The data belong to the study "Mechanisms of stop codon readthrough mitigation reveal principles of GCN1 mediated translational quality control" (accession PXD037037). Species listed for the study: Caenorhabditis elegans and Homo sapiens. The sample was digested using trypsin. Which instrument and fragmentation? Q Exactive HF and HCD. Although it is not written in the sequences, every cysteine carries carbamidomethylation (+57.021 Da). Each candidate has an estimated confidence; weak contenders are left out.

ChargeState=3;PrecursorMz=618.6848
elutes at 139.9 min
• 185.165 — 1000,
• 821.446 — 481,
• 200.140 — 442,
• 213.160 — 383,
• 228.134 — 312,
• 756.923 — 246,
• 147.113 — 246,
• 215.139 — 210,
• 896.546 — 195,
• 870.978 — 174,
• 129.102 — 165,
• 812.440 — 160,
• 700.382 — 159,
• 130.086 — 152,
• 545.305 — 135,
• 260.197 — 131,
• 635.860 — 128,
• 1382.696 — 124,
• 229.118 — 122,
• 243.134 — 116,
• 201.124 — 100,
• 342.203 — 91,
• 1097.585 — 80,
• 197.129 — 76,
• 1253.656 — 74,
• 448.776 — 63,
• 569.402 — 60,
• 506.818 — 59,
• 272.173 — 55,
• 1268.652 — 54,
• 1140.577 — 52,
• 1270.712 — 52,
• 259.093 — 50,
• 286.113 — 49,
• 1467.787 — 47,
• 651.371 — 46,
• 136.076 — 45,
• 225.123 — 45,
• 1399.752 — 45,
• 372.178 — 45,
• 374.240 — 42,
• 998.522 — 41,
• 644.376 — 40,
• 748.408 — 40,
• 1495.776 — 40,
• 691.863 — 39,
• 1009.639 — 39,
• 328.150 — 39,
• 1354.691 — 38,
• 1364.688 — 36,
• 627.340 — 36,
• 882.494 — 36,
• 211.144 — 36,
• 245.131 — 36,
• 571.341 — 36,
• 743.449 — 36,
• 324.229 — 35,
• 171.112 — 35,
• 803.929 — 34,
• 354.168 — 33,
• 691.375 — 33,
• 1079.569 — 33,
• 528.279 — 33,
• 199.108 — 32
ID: IVELEEELRVVGNNLK
Match confidence: near certain
Alternatives: none found
Mods: none | Molecular formula: C81H140N22O27 | Matched intensity: 79% | Backbone bonds with an ion: 13 of 15 | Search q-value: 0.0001 | Neutral mass: 1853.033 Da | Order not fixed by the main ion series: L8-R9, G12-N13
Explained peaks:
• 185.165 — 1000 a2,
• 821.446 — 481 y14^2+,
• 200.140 — 442 NL-28 internal,
• 213.160 — 383 b2,
• 228.134 — 312 NL internal,
• 756.923 — 246 y13^2+,
• 147.113 — 246 y1,
• 215.139 — 210 EL-28 internal,
• 896.546 — 195 ?,
• 870.978 — 174 y15^2+,
• 129.102 — 165 y1-18,
• 812.440 — 160 y14-18^2+,
• 700.382 — 159 y12^2+,
• 130.086 — 152 y1-17,
• 545.305 — 135 y5,
• 260.197 — 131 y2,
• 635.860 — 128 y11^2+,
• 1382.696 — 124 ?,
• 229.118 — 122 VE internal,
• 243.134 — 116 EL internal,
• 201.124 — 100 VE-28 internal,
• 342.203 — 91 b3,
• 1097.585 — 80 ?,
• 197.129 — 76 ?,
• 1253.656 — 74 ?,
• 448.776 — 63 ?,
• 569.402 — 60 ?,
• 506.818 — 59 y9^2+,
• 272.173 — 55 ?,
• 1268.652 — 54 ?,
• 1140.577 — 52 ?,
• 1270.712 — 52 y11,
• 259.093 — 50 EE internal,
• 286.113 — 49 GNN internal,
• 1467.787 — 47 ?,
• 651.371 — 46 ?,
• 136.076 — 45 ?,
• 225.123 — 45 EL-18 internal,
• 1399.752 — 45 y12,
• 372.178 — 45 ELE internal,
• 374.240 — 42 y3,
• 998.522 — 41 ?,
• 644.376 — 40 y6,
• 748.408 — 40 y13-17^2+,
• 1495.776 — 40 ?,
• 691.863 — 39 y12-17^2+,
• 1009.639 — 39 ?,
• 328.150 — 39 ?,
• 1354.691 — 38 ?,
• 1364.688 — 36 ?,
• 627.340 — 36 ?,
• 882.494 — 36 ?,
• 211.144 — 36 ?,
• 245.131 — 36 ?,
• 571.341 — 36 y10^2+,
• 743.449 — 36 y7,
• 324.229 — 35 ?,
• 171.112 — 35 ?,
• 803.929 — 34 ?,
• 354.168 — 33 ELE-18 internal,
• 691.375 — 33 y12-18^2+,
• 1079.569 — 33 ?,
• 528.279 — 33 y5-17,
• 199.108 — 32 ?